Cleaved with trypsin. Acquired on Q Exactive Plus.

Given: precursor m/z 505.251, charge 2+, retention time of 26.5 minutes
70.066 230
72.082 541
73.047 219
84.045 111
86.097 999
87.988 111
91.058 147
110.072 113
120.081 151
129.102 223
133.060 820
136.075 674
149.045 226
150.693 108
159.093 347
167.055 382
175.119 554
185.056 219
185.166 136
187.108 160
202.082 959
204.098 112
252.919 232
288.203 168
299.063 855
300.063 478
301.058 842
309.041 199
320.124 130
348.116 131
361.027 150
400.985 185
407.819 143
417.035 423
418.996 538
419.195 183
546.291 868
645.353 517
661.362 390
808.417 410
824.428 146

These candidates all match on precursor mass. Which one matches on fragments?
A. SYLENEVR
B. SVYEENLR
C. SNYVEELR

The answer is SNYVEELR, option C. The number of matched b and y ions is 1 for A, 3 for B and 6 for C.

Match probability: 0.99
Interpreted peaks: imm(L/I) 86.10, b2 202.08, y4 546.29, imm(Y) 136.08, y1 175.12, imm(V) 72.08, y5 645.35, y6 808.42, b2-NH3 185.06, y2 288.20, b3-NH3 348.12, imm(E-H2O) 84.05